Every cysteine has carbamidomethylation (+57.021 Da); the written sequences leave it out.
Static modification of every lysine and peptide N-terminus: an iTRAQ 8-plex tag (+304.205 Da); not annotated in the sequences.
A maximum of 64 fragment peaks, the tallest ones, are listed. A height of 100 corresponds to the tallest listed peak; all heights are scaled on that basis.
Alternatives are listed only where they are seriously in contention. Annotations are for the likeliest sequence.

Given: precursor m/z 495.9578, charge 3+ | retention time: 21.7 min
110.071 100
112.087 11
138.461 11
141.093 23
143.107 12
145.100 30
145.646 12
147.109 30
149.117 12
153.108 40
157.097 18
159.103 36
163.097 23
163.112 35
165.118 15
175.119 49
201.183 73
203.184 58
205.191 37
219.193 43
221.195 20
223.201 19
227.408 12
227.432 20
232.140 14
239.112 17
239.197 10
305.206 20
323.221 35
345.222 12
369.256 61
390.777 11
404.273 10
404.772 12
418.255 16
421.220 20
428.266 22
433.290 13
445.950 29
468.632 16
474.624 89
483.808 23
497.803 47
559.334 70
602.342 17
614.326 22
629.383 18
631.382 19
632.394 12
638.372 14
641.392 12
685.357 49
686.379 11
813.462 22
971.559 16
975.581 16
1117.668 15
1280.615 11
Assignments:
175.119 y1 +R
232.140 y2 +G
345.222 y3 +L
369.256 b1++ +K
404.772 b2++ +A
433.290 b3++ +G
497.803 b4++ +E
614.326 y6-CH4SO
685.357 y7-CH4SO
474.624 prec-CH4SO+++
112.087 Imm-R-NH3
Match: KAGEM[+15.9949]LGR [90%]
Neutral mass: 1484.852 Da

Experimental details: Material from Capra hircus was analysed. Enzymatic digestion was performed using trypsin. Mass spectrometer: Q Exactive HF.